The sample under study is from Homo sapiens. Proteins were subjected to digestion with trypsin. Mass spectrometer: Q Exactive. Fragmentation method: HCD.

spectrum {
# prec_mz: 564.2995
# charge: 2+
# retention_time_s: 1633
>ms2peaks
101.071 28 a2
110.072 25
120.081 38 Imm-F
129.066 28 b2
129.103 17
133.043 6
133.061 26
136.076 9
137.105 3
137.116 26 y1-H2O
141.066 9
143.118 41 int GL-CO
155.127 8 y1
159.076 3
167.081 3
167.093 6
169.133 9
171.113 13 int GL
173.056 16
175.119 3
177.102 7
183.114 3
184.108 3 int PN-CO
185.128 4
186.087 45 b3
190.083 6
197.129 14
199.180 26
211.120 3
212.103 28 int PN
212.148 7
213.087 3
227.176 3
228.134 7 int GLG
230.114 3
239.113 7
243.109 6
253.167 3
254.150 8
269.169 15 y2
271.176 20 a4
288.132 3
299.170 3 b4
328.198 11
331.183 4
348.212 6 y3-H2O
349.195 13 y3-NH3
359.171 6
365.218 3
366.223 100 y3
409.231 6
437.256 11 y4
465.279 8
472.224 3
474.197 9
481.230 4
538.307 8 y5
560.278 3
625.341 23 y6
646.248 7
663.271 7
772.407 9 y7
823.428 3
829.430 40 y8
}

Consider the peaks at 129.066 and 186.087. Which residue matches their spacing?
Delta = 57.021; match: glycine (G) (residue mass 57.021).

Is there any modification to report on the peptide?
Yes, namely a heavy SILAC label on K12.

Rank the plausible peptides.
{"GAGLGFSTAPNK[Label:13C(6)15N(2)]": "99%"}

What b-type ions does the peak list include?
b2, b3 and b4.

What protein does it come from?
Lysine-rich nucleolar protein 1 (KNOP1, Q1ED39), residues 431 to 442.

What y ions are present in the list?
y1, y2, y3, y4, y5, y6, y7 and y8.